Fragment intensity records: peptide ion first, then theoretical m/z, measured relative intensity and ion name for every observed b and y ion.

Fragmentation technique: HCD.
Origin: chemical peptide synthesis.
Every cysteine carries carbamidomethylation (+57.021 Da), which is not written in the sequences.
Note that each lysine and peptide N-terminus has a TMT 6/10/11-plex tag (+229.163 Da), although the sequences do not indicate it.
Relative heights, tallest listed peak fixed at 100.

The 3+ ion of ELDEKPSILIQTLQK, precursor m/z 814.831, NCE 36
359.213 20 b(1)+
376.276 100 y(1)+
472.297 10 b(2)+
504.334 24 y(2)+
537.316 28 b(5)++
587.324 19 b(3)+
617.418 16 y(3)+
629.358 15 b(7)++
685.434 10 y(10)++
685.900 22 b(8)++
718.466 26 y(4)+
742.442 47 b(9)++
798.984 14 b(10)++
846.525 26 y(5)+
863.014 14 b(11)++
864.063 7 y(11)++
913.537 13 b(12)++
928.585 9 y(12)++
959.609 14 y(6)+
1042.640 9 y(14)++
1072.693 9 y(7)+
1369.862 11 y(10)+

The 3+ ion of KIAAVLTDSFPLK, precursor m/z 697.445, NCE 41
293.710 14 y(3)++
294.218 11 b(1)++
350.760 13 b(2)++
376.276 60 y(1)+
386.278 54 b(3)++
421.797 99 b(4)++
471.331 77 b(5)++
489.360 29 y(2)+
527.873 36 b(6)++
578.397 11 b(7)++
586.413 100 y(3)+
587.428 32 b(1)+
635.910 45 b(8)++
679.426 9 b(9)++
700.512 7 b(2)+
733.481 10 y(4)+
771.549 11 b(3)+
820.513 11 y(5)+
842.586 19 b(4)+
935.540 5 y(6)+
941.655 13 b(5)+
1036.588 6 y(7)+
1054.739 5 b(6)+
1149.672 2 y(8)+
1155.786 1 b(7)+
1270.813 4 b(8)+
1357.846 2 b(9)+

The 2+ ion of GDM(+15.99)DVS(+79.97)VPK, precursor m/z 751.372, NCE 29
287.192 3 b(1)+
376.276 18 y(1)+
402.219 26 b(2)+
473.328 100 y(2)+
549.254 3 b(3)+
572.397 23 y(3)+
664.281 25 b(4)+
739.395 3 y(4)+
763.349 10 b(5)+
1100.526 2 y(7)+

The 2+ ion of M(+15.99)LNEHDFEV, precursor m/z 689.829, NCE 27
247.129 1 y(2)+
394.197 2 y(3)+
435.721 12 b(5)++
490.290 1 b(2)+
493.234 73 b(6)++
509.224 1 y(4)+
566.768 50 b(7)++
604.333 2 b(3)+
631.290 100 b(8)++
646.283 3 y(5)+
733.375 8 b(4)+
870.434 7 b(5)+
985.461 3 b(6)+

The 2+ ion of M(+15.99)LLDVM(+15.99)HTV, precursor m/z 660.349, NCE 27
110.071 22 imm. H
219.134 8 y(2)+
356.193 29 y(3)+
377.206 3 b(1)+
490.290 1 b(2)+
503.228 5 y(4)+
551.285 55 b(7)++
601.809 100 b(8)++
602.297 68 y(5)+
603.374 4 b(3)+
718.401 27 b(4)+
817.469 14 b(5)+
964.505 37 b(6)+
1101.563 3 b(7)+

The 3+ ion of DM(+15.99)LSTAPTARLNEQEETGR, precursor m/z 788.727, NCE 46
175.119 66 y(1)+
232.140 27 y(2)+
333.188 70 y(3)+
345.197 100 b(1)+
462.231 35 y(4)+
492.233 22 b(2)+
591.273 14 y(5)+
605.317 12 b(3)+
651.823 8 y(11)++
692.349 6 b(4)+
719.332 24 y(6)+
750.874 10 y(13)++
786.392 18 y(14)++
793.396 7 b(5)+
836.916 9 y(15)++
848.374 12 y(7)+
864.433 13 b(6)+
880.432 5 y(16)++
936.974 6 y(17)++
962.417 20 y(8)+
1075.501 26 y(9)+

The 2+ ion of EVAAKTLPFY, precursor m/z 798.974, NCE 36
182.081 1 y(1)+
329.150 10 y(2)+
359.213 27 b(1)+
426.202 18 y(3)+
458.281 17 b(2)+
479.310 23 b(5)++
529.318 26 b(3)+
529.834 81 b(6)++
539.286 3 y(4)+
586.376 100 b(7)++
600.355 16 b(4)+
634.903 7 b(8)++
708.437 19 b(9)++
957.613 12 b(5)+
997.592 8 y(6)+
1058.661 14 b(6)+
1068.629 5 y(7)+
1139.666 6 y(8)+
1171.745 9 b(7)+
1238.735 5 y(9)+

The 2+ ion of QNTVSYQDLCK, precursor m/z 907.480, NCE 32
358.229 60 b(1)+
376.276 46 y(1)+
472.272 36 b(2)+
536.306 46 y(2)+
573.319 55 b(3)+
649.390 100 y(3)+
672.388 63 b(4)+
759.420 33 b(5)+
764.417 29 y(4)+
892.476 32 y(5)+
922.483 18 b(6)+
1050.542 15 b(7)+
1055.539 24 y(6)+
1142.571 57 y(7)+
1165.569 55 b(8)+
1241.640 17 y(8)+
1278.653 10 b(9)+
1342.687 11 y(9)+
1438.683 8 b(10)+
1456.730 18 y(10)+

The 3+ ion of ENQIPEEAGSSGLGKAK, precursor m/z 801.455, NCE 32
359.213 22 b(1)+
376.276 21 y(1)+
402.789 4 y(3)++
431.300 16 y(4)++
447.313 17 y(2)+
473.256 12 b(2)+
487.842 7 y(5)++
516.352 13 y(6)++
559.869 12 y(7)++
601.314 52 b(3)+
631.895 13 y(9)++
667.414 21 y(10)++
714.398 100 b(4)+
731.935 13 y(11)++
796.456 74 y(12)++
804.571 4 y(3)+
844.983 93 y(13)++
861.592 18 y(4)+
901.525 7 y(14)++
940.494 6 b(6)+
965.554 3 y(15)++
974.676 2 y(5)+
978.526 5 b(15)++
1014.044 3 b(16)++
1022.576 4 y(16)++
1031.698 5 y(6)+
1069.536 7 b(7)+
1118.730 3 y(7)+
1140.573 2 b(8)+
1197.595 2 b(9)+
1262.783 3 y(9)+

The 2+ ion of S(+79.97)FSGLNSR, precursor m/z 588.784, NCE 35
175.119 100 y(1)+
262.151 32 y(2)+
376.194 23 y(3)+
397.169 62 b(1)+
489.278 11 y(4)+
544.237 5 b(2)+
546.299 60 y(5)+
631.269 6 b(3)+
633.331 56 y(6)+
688.290 26 b(4)+
780.400 83 y(7)+
801.375 30 b(5)+
915.417 19 b(6)+

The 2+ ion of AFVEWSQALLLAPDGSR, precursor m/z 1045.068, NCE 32
175.119 11 y(1)+
301.207 32 b(1)+
319.172 100 y(3)+
448.276 41 b(2)+
531.252 34 y(5)+
547.344 29 b(3)+
602.289 27 y(6)+
676.387 48 b(4)+
715.373 14 y(7)+
828.457 13 y(8)+
862.466 18 b(5)+
941.541 9 y(9)+
949.498 12 b(6)+
1012.579 14 y(10)+
1077.557 8 b(7)+
1140.637 7 y(11)+
1148.594 17 b(8)+
1227.669 14 y(12)+
1261.678 17 b(9)+
1374.762 15 b(10)+
1413.749 16 y(13)+
1487.846 10 b(11)+
1542.791 9 y(14)+
1558.883 7 b(12)+
1641.859 4 y(15)+
1788.928 5 y(16)+

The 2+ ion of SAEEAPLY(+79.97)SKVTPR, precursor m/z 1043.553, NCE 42
175.119 32 y(1)+
272.172 58 y(2)+
317.202 78 b(1)+
373.219 18 y(3)+
388.239 54 b(2)+
472.288 14 y(4)+
517.282 83 b(3)+
646.325 100 b(4)+
717.362 49 b(5)+
814.414 6 b(6)+
829.546 6 y(5)+
916.578 8 y(6)+
927.498 12 b(7)+
1159.607 3 y(7)+
1369.744 11 y(9)+
1440.781 5 y(10)+